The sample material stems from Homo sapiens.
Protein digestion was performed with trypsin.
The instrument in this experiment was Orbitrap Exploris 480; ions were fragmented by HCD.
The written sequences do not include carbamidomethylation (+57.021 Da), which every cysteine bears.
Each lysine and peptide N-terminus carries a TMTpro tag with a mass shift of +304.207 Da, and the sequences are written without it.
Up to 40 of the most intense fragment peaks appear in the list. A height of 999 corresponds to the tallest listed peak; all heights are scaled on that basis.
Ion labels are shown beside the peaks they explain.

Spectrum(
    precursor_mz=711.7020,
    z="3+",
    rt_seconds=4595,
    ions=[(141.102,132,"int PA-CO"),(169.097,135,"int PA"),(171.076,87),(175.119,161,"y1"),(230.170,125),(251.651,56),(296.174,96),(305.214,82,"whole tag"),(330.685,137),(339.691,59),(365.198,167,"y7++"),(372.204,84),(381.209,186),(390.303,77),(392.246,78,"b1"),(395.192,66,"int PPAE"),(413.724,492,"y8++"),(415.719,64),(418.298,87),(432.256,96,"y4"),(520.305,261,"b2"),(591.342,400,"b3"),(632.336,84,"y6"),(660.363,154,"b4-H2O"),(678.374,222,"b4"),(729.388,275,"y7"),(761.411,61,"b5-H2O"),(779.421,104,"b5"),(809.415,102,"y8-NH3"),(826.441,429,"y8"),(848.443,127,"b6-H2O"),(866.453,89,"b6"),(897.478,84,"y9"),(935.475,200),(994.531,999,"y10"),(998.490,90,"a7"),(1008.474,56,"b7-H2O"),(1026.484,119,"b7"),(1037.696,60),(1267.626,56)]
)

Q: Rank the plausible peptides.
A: SQASTSCLPAPPAESVAR (prob. 99%)

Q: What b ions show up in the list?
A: b1, b2, b3, b4, b5, b6 and b7.